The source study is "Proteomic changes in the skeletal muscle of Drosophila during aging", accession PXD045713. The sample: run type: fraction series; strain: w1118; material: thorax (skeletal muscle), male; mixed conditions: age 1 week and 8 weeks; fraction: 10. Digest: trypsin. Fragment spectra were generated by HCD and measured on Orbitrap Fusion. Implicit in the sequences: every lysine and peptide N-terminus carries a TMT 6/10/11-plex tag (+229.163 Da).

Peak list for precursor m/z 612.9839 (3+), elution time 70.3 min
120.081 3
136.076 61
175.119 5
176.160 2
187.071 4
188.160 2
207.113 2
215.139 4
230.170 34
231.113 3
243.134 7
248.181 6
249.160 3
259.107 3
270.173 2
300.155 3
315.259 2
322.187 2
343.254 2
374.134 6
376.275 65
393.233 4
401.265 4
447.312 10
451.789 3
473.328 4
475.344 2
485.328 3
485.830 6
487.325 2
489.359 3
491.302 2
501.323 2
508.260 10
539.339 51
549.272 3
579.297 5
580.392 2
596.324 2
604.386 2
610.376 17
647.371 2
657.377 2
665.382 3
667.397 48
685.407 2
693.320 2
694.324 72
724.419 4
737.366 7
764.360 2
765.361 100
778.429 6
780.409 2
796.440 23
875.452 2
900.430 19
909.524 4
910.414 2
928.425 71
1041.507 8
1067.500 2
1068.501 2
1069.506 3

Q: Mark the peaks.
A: y1+ +K = 376.275, y2+ +Y = 539.339, y2++ = 270.173, y3+ +A = 610.376, y4+ +G = 667.397, y5+ +E = 796.440, y6+ +L = 909.524, b1+ +Y = 393.233, b2+ +D = 508.260, b3+ +A = 579.297, b4+ +D = 694.324, b5+ +A = 765.361, b6+ +Y = 928.425, b7+ +L = 1041.507, y5-H2O+ = 778.429, b6-H2O+ = 910.414, a5+ = 737.366, a6+ = 900.430, internal DA = 187.071, internal LE-CO = 215.139, internal LE = 243.134, internal LEG = 300.155, immonium Y = 136.076, tag ion = 230.170

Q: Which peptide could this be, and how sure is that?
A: YDADAYLEGAYK (99%)

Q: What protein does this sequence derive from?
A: Kismet, isoform C (kis, B7Z002), residues 2858 to 2869.

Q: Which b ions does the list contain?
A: b1, b2, b3, b4, b5, b6 and b7.